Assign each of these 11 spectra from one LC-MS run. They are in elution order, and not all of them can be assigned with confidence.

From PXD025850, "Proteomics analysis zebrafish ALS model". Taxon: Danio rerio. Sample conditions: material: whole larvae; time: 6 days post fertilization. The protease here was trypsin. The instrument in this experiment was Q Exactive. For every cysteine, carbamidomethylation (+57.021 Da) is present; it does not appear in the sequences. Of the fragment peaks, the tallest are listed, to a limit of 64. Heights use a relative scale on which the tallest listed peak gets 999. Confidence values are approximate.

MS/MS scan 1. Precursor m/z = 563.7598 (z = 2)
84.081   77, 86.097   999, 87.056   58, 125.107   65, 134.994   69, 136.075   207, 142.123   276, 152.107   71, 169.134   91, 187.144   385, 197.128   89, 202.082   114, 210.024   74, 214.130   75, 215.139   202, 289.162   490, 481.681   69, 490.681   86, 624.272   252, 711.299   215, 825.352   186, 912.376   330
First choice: LTSNSGYDNR
Estimated probability: 0.99
Mods: none | Chemical formula: C45H71N15O19 | Mass error: -0.0 ppm
Assignments:
84.081   77 (?), 86.097   999 (immonium L/I), 87.056   58 (immonium N), 125.107   65 (?), 134.994   69 (?), 136.075   207 (immonium Y), 142.123   276 (?), 152.107   71 (?), 169.134   91 (?), 187.144   385 (a2), 197.128   89 (b2-H2O), 202.082   114 (internal SN), 210.024   74 (?), 214.130   75 (?), 215.139   202 (b2), 289.162   490 (y2), 481.681   69 (?), 490.681   86 (?), 624.272   252 (y5), 711.299   215 (y6), 825.352   186 (y7), 912.376   330 (y8)

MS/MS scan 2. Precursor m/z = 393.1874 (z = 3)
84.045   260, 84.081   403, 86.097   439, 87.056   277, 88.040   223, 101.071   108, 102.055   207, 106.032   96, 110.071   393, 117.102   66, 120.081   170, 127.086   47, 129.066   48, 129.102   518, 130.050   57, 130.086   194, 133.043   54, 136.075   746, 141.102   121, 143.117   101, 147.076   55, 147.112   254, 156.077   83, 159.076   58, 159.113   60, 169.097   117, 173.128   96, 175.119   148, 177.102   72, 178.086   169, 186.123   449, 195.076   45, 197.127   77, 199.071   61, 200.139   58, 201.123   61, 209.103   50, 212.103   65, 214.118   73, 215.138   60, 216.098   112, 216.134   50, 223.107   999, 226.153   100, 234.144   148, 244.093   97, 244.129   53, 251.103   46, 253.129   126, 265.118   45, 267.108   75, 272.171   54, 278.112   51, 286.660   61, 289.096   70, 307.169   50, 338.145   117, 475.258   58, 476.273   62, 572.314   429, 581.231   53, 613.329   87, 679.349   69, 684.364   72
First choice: SYNEAHEISK
Estimated probability: 0.99
Mods: none | Chemical formula: C50H76N14O19 | Mass error: -0.6 ppm
Assignments:
84.045   260 (immonium E-H2O), 84.081   403 (immonium K-NH3), 86.097   439 (immonium L/I), 87.056   277 (immonium N), 88.040   223 (?), 101.071   108 (?), 102.055   207 (immonium E), 106.032   96 (?), 110.071   393 (immonium H), 117.102   66 (?), 120.081   170 (?), 127.086   47 (?), 129.066   48 (?), 129.102   518 (y1-H2O), 130.050   57 (?), 130.086   194 (y1-NH3), 133.043   54 (?), 136.075   746 (immonium Y), 141.102   121 (?), 143.117   101 (?), 147.076   55 (?), 147.112   254 (y1), 156.077   83 (?), 159.076   58 (?), 159.113   60 (?), 169.097   117 (?), 173.128   96 (?), 175.119   148 (?), 177.102   72 (?), 178.086   169 (?), 186.123   449 (?), 195.076   45 (?), 197.127   77 (?), 199.071   61 (?), 200.139   58 (?), 201.123   61 (?), 209.103   50 (?), 212.103   65 (?), 214.118   73 (?), 215.138   60 (?), 216.098   112 (?), 216.134   50 (y2-H2O), 223.107   999 (a2), 226.153   100 (?), 234.144   148 (y2), 244.093   97 (?), 244.129   53 (?), 251.103   46 (b2), 253.129   126 (?), 265.118   45 (?), 267.108   75 (?), 272.171   54 (?), 278.112   51 (?), 286.660   61 (?), 289.096   70 (?), 307.169   50 (y5++), 338.145   117 (internal EAH), 475.258   58 (?), 476.273   62 (y4), 572.314   429 (?), 581.231   53 (?), 613.329   87 (y5), 679.349   69 (?), 684.364   72 (y6)

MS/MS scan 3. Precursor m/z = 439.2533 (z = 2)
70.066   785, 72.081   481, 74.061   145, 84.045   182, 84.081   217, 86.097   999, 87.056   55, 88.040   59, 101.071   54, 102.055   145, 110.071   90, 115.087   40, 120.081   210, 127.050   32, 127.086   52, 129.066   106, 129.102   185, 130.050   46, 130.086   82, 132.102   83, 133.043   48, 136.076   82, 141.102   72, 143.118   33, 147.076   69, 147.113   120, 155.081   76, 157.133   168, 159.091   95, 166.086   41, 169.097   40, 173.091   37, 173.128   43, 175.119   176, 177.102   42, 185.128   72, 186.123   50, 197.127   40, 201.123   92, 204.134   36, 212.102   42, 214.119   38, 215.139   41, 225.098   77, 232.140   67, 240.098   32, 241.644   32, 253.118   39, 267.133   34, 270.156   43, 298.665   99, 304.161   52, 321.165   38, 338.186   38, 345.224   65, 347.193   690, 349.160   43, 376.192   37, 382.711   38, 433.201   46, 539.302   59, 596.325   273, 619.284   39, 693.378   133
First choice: LAPGGHIGR
Estimated probability: 0.99
Mods: none | Chemical formula: C38H64N14O10 | Mass error: -1.1 ppm
Assignments:
70.066   785 (immonium P), 72.081   481 (?), 74.061   145 (?), 84.045   182 (?), 84.081   217 (?), 86.097   999 (immonium L/I), 87.056   55 (?), 88.040   59 (?), 101.071   54 (?), 102.055   145 (?), 110.071   90 (immonium H), 115.087   40 (?), 120.081   210 (?), 127.050   32 (?), 127.086   52 (internal PG-CO), 129.066   106 (?), 129.102   185 (?), 130.050   46 (?), 130.086   82 (?), 132.102   83 (?), 133.043   48 (?), 136.076   82 (?), 141.102   72 (internal AP-CO), 143.118   33 (?), 147.076   69 (?), 147.113   120 (?), 155.081   76 (internal PG), 157.133   168 (a2), 159.091   95 (?), 166.086   41 (?), 169.097   40 (internal AP), 173.091   37 (?), 173.128   43 (?), 175.119   176 (y1), 177.102   42 (?), 185.128   72 (b2), 186.123   50 (?), 197.127   40 (?), 201.123   92 (?), 204.134   36 (?), 212.102   42 (internal PGG), 214.119   38 (?), 215.139   41 (?), 225.098   77 (?), 232.140   67 (y2), 240.098   32 (?), 241.644   32 (y4++), 253.118   39 (?), 267.133   34 (?), 270.156   43 (y5++), 298.665   99 (y6++), 304.161   52 (?), 321.165   38 (?), 338.186   38 (?), 345.224   65 (y3), 347.193   690 (y7++), 349.160   43 (internal PGGH), 376.192   37 (?), 382.711   38 (y8++), 433.201   46 (?), 539.302   59 (y5), 596.325   273 (y6), 619.284   39 (?), 693.378   133 (y7)

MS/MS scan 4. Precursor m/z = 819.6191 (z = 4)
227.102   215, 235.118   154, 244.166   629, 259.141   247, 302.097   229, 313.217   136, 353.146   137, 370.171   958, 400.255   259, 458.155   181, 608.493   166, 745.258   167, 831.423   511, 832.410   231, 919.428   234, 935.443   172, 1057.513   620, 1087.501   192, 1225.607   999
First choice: SSDGEESAPSGQPSDKPHAADPAPESGGKEEPK
Estimated probability: 0.60
Assignments:
227.102   215 (internal PE), 235.118   154 (internal PH), 244.166   629 (y2), 259.141   247 (?), 302.097   229 (internal DGE), 313.217   136 (?), 353.146   137 (?), 370.171   958 (internal PSGQ), 400.255   259 (?), 458.155   181 (b5-H2O), 608.493   166 (?), 745.258   167 (b8-H2O), 831.423   511 (y8), 832.410   231 (?), 919.428   234 (?), 935.443   172 (?), 1057.513   620 (y10), 1087.501   192 (?), 1225.607   999 (y12)

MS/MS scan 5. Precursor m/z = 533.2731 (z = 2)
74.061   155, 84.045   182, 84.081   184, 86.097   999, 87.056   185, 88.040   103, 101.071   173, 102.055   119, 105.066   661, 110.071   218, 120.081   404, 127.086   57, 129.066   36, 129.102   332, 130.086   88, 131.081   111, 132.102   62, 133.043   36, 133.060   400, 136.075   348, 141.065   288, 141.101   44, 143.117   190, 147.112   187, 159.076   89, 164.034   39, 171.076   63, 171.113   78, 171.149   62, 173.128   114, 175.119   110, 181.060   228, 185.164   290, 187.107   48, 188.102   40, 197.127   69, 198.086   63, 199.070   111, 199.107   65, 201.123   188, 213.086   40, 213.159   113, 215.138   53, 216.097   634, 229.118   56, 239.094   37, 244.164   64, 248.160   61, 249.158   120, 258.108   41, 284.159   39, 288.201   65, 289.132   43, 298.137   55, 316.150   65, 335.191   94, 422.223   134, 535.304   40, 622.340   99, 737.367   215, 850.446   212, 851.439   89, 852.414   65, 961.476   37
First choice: SQIDSLSSTK
Estimated probability: 0.99
Mods: none | Chemical formula: C43H76N12O19 | Mass error: -3.1 ppm
Assignments:
74.061   155 (immonium T), 84.045   182 (immonium Q-NH3), 84.081   184 (immonium K-NH3), 86.097   999 (immonium L/I), 87.056   185 (?), 88.040   103 (immonium D), 101.071   173 (immonium Q), 102.055   119 (?), 105.066   661 (?), 110.071   218 (?), 120.081   404 (?), 127.086   57 (?), 129.066   36 (?), 129.102   332 (y1-H2O), 130.086   88 (y1-NH3), 131.081   111 (?), 132.102   62 (?), 133.043   36 (?), 133.060   400 (?), 136.075   348 (?), 141.065   288 (?), 141.101   44 (?), 143.117   190 (?), 147.112   187 (y1), 159.076   89 (?), 164.034   39 (?), 171.076   63 (?), 171.113   78 (?), 171.149   62 (?), 173.128   114 (?), 175.119   110 (?), 181.060   228 (?), 185.164   290 (?), 187.107   48 (?), 188.102   40 (a2), 197.127   69 (?), 198.086   63 (b2-H2O), 199.070   111 (b2-NH3), 199.107   65 (?), 201.123   188 (?), 213.086   40 (?), 213.159   113 (?), 215.138   53 (?), 216.097   634 (b2), 229.118   56 (?), 239.094   37 (?), 244.164   64 (?), 248.160   61 (y2), 249.158   120 (?), 258.108   41 (?), 284.159   39 (?), 288.201   65 (?), 289.132   43 (?), 298.137   55 (internal IDS-H2O), 316.150   65 (internal IDS), 335.191   94 (y3), 422.223   134 (y4), 535.304   40 (y5), 622.340   99 (y6), 737.367   215 (y7), 850.446   212 (y8), 851.439   89 (?), 852.414   65 (?), 961.476   37 (y9-NH3)

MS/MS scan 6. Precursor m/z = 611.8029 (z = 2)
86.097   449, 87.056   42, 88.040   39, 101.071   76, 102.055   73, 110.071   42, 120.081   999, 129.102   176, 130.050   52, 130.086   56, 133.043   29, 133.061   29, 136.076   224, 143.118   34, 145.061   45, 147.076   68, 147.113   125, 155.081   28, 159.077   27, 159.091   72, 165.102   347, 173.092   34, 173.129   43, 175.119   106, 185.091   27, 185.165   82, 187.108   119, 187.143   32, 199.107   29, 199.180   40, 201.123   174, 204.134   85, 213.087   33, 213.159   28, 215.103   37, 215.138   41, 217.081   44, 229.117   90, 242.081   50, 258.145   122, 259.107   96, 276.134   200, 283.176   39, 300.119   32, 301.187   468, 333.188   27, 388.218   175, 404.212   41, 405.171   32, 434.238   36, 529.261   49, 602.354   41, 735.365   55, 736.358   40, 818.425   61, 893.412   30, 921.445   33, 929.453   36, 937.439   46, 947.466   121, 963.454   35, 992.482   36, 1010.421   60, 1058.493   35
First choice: FQESETLSPGK
Estimated probability: 0.99
Mods: none | Chemical formula: C53H83N13O20 | Mass error: +2.9 ppm
Assignments:
86.097   449 (immonium L/I), 87.056   42 (?), 88.040   39 (?), 101.071   76 (immonium Q), 102.055   73 (immonium E), 110.071   42 (?), 120.081   999 (immonium F), 129.102   176 (y1-H2O), 130.050   52 (?), 130.086   56 (y1-NH3), 133.043   29 (?), 133.061   29 (?), 136.076   224 (?), 143.118   34 (?), 145.061   45 (?), 147.076   68 (?), 147.113   125 (y1), 155.081   28 (internal PG), 159.077   27 (?), 159.091   72 (?), 165.102   347 (?), 173.092   34 (?), 173.129   43 (internal LS-CO), 175.119   106 (?), 185.091   27 (internal SP), 185.165   82 (?), 187.108   119 (y2-NH3), 187.143   32 (internal TL-CO), 199.107   29 (?), 199.180   40 (?), 201.123   174 (internal LS), 204.134   85 (y2), 213.087   33 (?), 213.159   28 (?), 215.103   37 (?), 215.138   41 (internal TL), 217.081   44 (internal ES), 229.117   90 (?), 242.081   50 (?), 258.145   122 (?), 259.107   96 (b2-NH3), 276.134   200 (b2), 283.176   39 (y3-H2O), 300.119   32 (?), 301.187   468 (y3), 333.188   27 (?), 388.218   175 (y4), 404.212   41 (?), 405.171   32 (?), 434.238   36 (?), 529.261   49 (y10-H2O++), 602.354   41 (y6), 735.365   55 (?), 736.358   40 (?), 818.425   61 (y8), 893.412   30 (?), 921.445   33 (?), 929.453   36 (y9-H2O), 937.439   46 (?), 947.466   121 (y9), 963.454   35 (?), 992.482   36 (?), 1010.421   60 (?), 1058.493   35 (?)

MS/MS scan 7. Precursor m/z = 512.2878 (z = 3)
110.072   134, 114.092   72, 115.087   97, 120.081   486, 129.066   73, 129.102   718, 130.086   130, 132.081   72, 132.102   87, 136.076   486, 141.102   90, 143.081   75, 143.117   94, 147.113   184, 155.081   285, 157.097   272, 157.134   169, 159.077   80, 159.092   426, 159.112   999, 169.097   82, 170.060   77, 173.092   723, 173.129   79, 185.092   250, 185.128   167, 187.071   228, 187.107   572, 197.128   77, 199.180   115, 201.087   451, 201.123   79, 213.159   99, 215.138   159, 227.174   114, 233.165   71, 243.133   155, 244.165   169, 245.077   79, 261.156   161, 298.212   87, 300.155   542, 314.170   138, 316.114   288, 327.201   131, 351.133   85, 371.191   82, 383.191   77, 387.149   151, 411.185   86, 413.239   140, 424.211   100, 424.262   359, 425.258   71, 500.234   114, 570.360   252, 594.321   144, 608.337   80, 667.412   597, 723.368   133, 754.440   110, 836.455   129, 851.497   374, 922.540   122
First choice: AEDALLAPSPPTKPK
Estimated probability: 0.99
Mods: none | Chemical formula: C69H115N17O22 | Mass error: +0.9 ppm
Assignments:
110.072   134 (?), 114.092   72 (?), 115.087   97 (?), 120.081   486 (?), 129.066   73 (?), 129.102   718 (y1-H2O), 130.086   130 (y1-NH3), 132.081   72 (?), 132.102   87 (?), 136.076   486 (?), 141.102   90 (?), 143.081   75 (?), 143.117   94 (?), 147.113   184 (y1), 155.081   285 (?), 157.097   272 (?), 157.134   169 (?), 159.077   80 (?), 159.092   426 (?), 159.112   999 (?), 169.097   82 (?), 170.060   77 (?), 173.092   723 (a2), 173.129   79 (?), 185.092   250 (?), 185.128   167 (?), 187.071   228 (?), 187.107   572 (?), 197.128   77 (?), 199.180   115 (?), 201.087   451 (b2), 201.123   79 (?), 213.159   99 (?), 215.138   159 (?), 227.174   114 (?), 233.165   71 (?), 243.133   155 (?), 244.165   169 (y2), 245.077   79 (?), 261.156   161 (?), 298.212   87 (internal ALL), 300.155   542 (internal DAL), 314.170   138 (?), 316.114   288 (b3), 327.201   131 (internal PTK), 351.133   85 (?), 371.191   82 (?), 383.191   77 (internal SPPT), 387.149   151 (b4), 411.185   86 (?), 413.239   140 (internal DALL), 424.211   100 (?), 424.262   359 (?), 425.258   71 (?), 500.234   114 (b5), 570.360   252 (y5), 594.321   144 (?), 608.337   80 (internal PSPPTK), 667.412   597 (y6), 723.368   133 (?), 754.440   110 (y7), 836.455   129 (?), 851.497   374 (y8), 922.540   122 (y9)

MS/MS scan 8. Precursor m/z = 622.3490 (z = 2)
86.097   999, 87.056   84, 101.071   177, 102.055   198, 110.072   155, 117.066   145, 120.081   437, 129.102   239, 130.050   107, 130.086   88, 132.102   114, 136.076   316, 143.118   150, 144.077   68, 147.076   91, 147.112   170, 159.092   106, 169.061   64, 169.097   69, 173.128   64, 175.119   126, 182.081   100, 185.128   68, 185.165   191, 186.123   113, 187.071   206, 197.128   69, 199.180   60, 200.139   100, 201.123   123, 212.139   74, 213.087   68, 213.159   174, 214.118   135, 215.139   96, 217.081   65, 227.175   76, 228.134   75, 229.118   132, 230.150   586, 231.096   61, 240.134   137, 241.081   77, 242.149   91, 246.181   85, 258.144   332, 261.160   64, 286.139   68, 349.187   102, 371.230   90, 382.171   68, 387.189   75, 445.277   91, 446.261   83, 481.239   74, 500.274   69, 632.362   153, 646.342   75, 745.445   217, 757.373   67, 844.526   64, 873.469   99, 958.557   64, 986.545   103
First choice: EGVNVITDAVVK
Estimated probability: 0.99
Mods: none | Chemical formula: C54H94N14O19 | Mass error: +1.2 ppm
Assignments:
86.097   999 (immonium L/I), 87.056   84 (immonium N), 101.071   177 (?), 102.055   198 (a1), 110.072   155 (?), 117.066   145 (?), 120.081   437 (?), 129.102   239 (y1-H2O), 130.050   107 (?), 130.086   88 (y1-NH3), 132.102   114 (?), 136.076   316 (?), 143.118   150 (?), 144.077   68 (?), 147.076   91 (?), 147.112   170 (y1), 159.092   106 (?), 169.061   64 (b2-H2O), 169.097   69 (?), 173.128   64 (?), 175.119   126 (?), 182.081   100 (?), 185.128   68 (?), 185.165   191 (?), 186.123   113 (?), 187.071   206 (b2), 197.128   69 (?), 199.180   60 (?), 200.139   100 (?), 201.123   123 (?), 212.139   74 (?), 213.087   68 (?), 213.159   174 (?), 214.118   135 (?), 215.139   96 (?), 217.081   65 (?), 227.175   76 (?), 228.134   75 (?), 229.118   132 (?), 230.150   586 (?), 231.096   61 (?), 240.134   137 (?), 241.081   77 (?), 242.149   91 (?), 246.181   85 (y2), 258.144   332 (a3), 261.160   64 (?), 286.139   68 (b3), 349.187   102 (?), 371.230   90 (?), 382.171   68 (b4-H2O), 387.189   75 (internal TDAV), 445.277   91 (?), 446.261   83 (?), 481.239   74 (b5-H2O), 500.274   69 (?), 632.362   153 (y6), 646.342   75 (?), 745.445   217 (y7), 757.373   67 (?), 844.526   64 (?), 873.469   99 (?), 958.557   64 (y9), 986.545   103 (?)

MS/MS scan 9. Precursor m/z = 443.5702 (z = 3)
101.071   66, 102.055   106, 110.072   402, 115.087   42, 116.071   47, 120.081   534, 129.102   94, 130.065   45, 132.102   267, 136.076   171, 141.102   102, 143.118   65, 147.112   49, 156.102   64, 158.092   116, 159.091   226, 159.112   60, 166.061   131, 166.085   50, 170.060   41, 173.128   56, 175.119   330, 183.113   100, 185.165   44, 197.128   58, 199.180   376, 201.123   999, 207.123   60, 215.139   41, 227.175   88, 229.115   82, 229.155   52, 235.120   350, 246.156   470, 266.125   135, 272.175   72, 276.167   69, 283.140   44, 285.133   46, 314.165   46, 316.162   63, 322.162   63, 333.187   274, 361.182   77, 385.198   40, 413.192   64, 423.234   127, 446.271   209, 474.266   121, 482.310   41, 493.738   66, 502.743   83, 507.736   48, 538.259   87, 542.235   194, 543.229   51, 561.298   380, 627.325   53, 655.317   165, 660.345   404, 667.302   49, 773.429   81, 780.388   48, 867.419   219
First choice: AGHFELIDISAR
Estimated probability: 0.99
Mods: none | Chemical formula: C59H93N17O18 | Mass error: +0.2 ppm
Assignments:
101.071   66 (a2), 102.055   106 (immonium E), 110.072   402 (immonium H), 115.087   42 (?), 116.071   47 (?), 120.081   534 (immonium F), 129.102   94 (?), 130.065   45 (?), 132.102   267 (?), 136.076   171 (?), 141.102   102 (?), 143.118   65 (?), 147.112   49 (?), 156.102   64 (?), 158.092   116 (y1-NH3), 159.091   226 (?), 159.112   60 (?), 166.061   131 (?), 166.085   50 (?), 170.060   41 (?), 173.128   56 (?), 175.119   330 (y1), 183.113   100 (?), 185.165   44 (?), 197.128   58 (?), 199.180   376 (?), 201.123   999 (?), 207.123   60 (?), 215.139   41 (?), 227.175   88 (?), 229.115   82 (?), 229.155   52 (?), 235.120   350 (?), 246.156   470 (y2), 266.125   135 (b3), 272.175   72 (?), 276.167   69 (?), 283.140   44 (?), 285.133   46 (?), 314.165   46 (?), 316.162   63 (y3-NH3), 322.162   63 (?), 333.187   274 (y3), 361.182   77 (?), 385.198   40 (a4), 413.192   64 (b4), 423.234   127 (?), 446.271   209 (y4), 474.266   121 (?), 482.310   41 (?), 493.738   66 (?), 502.743   83 (?), 507.736   48 (?), 538.259   87 (?), 542.235   194 (b5), 543.229   51 (?), 561.298   380 (y5), 627.325   53 (a6), 655.317   165 (b6), 660.345   404 (?), 667.302   49 (?), 773.429   81 (?), 780.388   48 (?), 867.419   219 (?)
Probably mixed in: DLPHSLEDFTR, charge 3, m/z 443.89; its peaks: y2 at 276.17, y3 at 423.23, y4 at 538.26, y5 at 667.30, y6 at 780.39, y7 at 867.42

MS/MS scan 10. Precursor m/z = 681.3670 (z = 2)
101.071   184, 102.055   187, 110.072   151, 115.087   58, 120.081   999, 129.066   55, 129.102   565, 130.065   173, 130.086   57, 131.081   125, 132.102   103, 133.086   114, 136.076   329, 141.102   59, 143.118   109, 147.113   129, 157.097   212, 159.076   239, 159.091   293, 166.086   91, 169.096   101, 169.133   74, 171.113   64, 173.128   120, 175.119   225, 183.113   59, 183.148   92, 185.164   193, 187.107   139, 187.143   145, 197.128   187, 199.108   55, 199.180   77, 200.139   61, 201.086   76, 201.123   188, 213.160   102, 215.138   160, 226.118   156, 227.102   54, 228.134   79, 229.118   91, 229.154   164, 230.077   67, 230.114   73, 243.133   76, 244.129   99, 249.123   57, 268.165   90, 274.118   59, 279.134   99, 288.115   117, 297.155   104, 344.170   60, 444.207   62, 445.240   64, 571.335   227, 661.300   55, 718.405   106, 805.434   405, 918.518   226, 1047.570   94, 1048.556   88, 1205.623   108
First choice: GVSAEISFPIWR
Estimated probability: 0.99
Mods: none | Chemical formula: C64H96N16O17 | Mass error: +4.0 ppm
Assignments:
101.071   184 (?), 102.055   187 (immonium E), 110.072   151 (?), 115.087   58 (?), 120.081   999 (immonium F), 129.066   55 (?), 129.102   565 (a2), 130.065   173 (?), 130.086   57 (?), 131.081   125 (internal SA-CO), 132.102   103 (?), 133.086   114 (?), 136.076   329 (?), 141.102   59 (?), 143.118   109 (?), 147.113   129 (?), 157.097   212 (b2), 159.076   239 (internal SA), 159.091   293 (immonium W), 166.086   91 (?), 169.096   101 (internal VS-H2O), 169.133   74 (?), 171.113   64 (?), 173.128   120 (internal IS-CO), 175.119   225 (y1), 183.113   59 (internal IS-H2O), 183.148   92 (?), 185.164   193 (?), 187.107   139 (internal VS), 187.143   145 (?), 197.128   187 (?), 199.108   55 (?), 199.180   77 (?), 200.139   61 (?), 201.086   76 (internal AE), 201.123   188 (internal IS), 213.160   102 (?), 215.138   160 (internal EI-CO), 226.118   156 (b3-H2O), 227.102   54 (?), 228.134   79 (?), 229.118   91 (?), 229.154   164 (?), 230.077   67 (?), 230.114   73 (?), 243.133   76 (internal EI), 244.129   99 (b3), 249.123   57 (?), 268.165   90 (?), 274.118   59 (?), 279.134   99 (?), 288.115   117 (?), 297.155   104 (b4-H2O), 344.170   60 (y2-NH3), 444.207   62 (b5), 445.240   64 (?), 571.335   227 (y4), 661.300   55 (?), 718.405   106 (y5), 805.434   405 (y6), 918.518   226 (y7), 1047.570   94 (y8), 1048.556   88 (?), 1205.623   108 (y10)

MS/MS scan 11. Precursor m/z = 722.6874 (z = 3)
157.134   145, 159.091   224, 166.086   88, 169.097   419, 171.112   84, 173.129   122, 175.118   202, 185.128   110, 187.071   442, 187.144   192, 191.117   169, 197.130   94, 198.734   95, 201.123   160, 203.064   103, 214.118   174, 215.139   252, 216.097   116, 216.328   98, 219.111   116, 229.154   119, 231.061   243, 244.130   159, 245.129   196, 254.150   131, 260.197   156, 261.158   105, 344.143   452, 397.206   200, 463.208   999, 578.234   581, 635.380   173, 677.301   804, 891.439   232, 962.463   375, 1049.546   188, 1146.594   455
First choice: DDLFNTNATIVATLVDGCAR
Estimated probability: 0.90
Mods: only the fixed ones | Chemical formula: C91H148N26O33S | Mass error: -0.9 ppm
Assignments:
157.134   145 (?), 159.091   224 (?), 166.086   88 (?), 169.097   419 (?), 171.112   84 (internal VA), 173.129   122 (?), 175.118   202 (y1), 185.128   110 (?), 187.071   442 (?), 187.144   192 (internal TI-CO), 191.117   169 (?), 197.130   94 (internal TI-H2O), 198.734   95 (?), 201.123   160 (?), 203.064   103 (a2), 214.118   174 (?), 215.139   252 (internal TI), 216.097   116 (internal NT), 216.328   98 (?), 219.111   116 (?), 229.154   119 (?), 231.061   243 (b2), 244.130   159 (?), 245.129   196 (?), 254.150   131 (?), 260.197   156 (?), 261.158   105 (internal LF), 344.143   452 (b3), 397.206   200 (?), 463.208   999 (y4), 578.234   581 (y5), 635.380   173 (?), 677.301   804 (y6), 891.439   232 (y8), 962.463   375 (y9), 1049.546   188 (?), 1146.594   455 (?)